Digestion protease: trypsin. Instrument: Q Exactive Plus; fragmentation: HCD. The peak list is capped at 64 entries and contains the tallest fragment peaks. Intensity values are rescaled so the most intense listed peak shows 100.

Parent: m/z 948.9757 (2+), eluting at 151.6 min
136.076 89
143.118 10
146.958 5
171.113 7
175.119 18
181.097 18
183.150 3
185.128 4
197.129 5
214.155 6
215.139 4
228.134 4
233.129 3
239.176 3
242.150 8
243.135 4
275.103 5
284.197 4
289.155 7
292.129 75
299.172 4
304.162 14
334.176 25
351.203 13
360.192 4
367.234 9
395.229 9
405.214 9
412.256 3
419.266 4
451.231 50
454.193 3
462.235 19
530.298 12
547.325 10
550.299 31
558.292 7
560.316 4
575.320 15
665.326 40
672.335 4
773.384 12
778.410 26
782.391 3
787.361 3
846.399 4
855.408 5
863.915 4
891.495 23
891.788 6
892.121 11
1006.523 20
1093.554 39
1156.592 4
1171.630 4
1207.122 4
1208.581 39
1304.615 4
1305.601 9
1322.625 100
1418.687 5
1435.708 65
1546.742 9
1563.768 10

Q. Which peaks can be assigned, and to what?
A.
y1 175.12
y2 304.16
y3 451.23
y4 550.30
y5 665.33
y6 778.41
y7 891.50
y8 1006.52
y9 1093.55
y10 1208.58
y11 1322.63
y12 1435.71
y13 1563.77
y13²⁺ 782.39
y14²⁺ 863.92
b2 171.11
b3 334.18
b4 462.24
b5 575.32
y11-H2O 1304.62
y11-NH3 1305.60
y12-NH3 1418.69
y13-NH3 1546.74
y13-H2O²⁺ 773.38
y14-NH3²⁺ 855.41
b5-NH3 558.29
b6-NH3 672.34
b7-NH3 787.36
a2 143.12
a5 547.33
int QL-CO 214.16
int LN 228.13
int QL 242.15
int YQ 292.13
int LYQ 405.21
immonium Y 136.08

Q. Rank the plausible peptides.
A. GLYQLNDSDLLDVFER
How sure: 0.99

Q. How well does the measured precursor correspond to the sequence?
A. Using the theoretical m/z of 948.9705, one obtains an error of +5.4 ppm.

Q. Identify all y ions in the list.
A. y1, y2, y3, y4, y5, y6, y7, y8, y9, y10, y11, y12, y13 and y14.

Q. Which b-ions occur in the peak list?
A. b2, b3, b4 and b5.

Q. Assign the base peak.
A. m/z 1322.625 is assigned as y11, that is, the last 11 residues (NDSDLLDVFER), charge 1+.